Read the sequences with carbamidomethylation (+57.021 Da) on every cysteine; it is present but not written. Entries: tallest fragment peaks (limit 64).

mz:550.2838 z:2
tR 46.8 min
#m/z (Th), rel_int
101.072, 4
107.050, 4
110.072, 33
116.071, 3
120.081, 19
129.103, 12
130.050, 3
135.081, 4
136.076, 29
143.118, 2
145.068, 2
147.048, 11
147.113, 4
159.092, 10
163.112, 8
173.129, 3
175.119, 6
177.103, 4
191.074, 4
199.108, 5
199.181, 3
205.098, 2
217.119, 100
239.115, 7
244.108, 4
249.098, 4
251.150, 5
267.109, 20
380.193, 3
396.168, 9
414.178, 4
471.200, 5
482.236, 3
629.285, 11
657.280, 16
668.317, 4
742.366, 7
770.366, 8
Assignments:
217.119: y2
267.109: b2
414.178: b3
471.200: b4
657.280: b5
770.366: b6
199.108: y2-H2O
249.098: b2-H2O
396.168: b3-H2O
239.115: a2
629.285: a5
742.366: a6
177.103: FG-CO internal
205.098: FG internal
244.108: GW internal
110.072: immonium H
120.081: immonium F
159.092: immonium W
Peptide matches: {"HEFGWILPT": "high, 99%"}
Mods: none
Mass error: +2.9 ppm
Share of listed intensity explained: 69%
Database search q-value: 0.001
Source protein: Carboxylic ester hydrolase (LOC100050685, A0A9L0SFT5)
Protein positions: 340-348
Taxon: Equus caballus
Observed mass: 1098.553 Da
Cleavage: one end was not made by the enzyme

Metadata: Taxon: Equus caballus. Experimental condition: material: synovial fluid; extract: native (no depletion). Protease used: trypsin. Instrument: Q Exactive.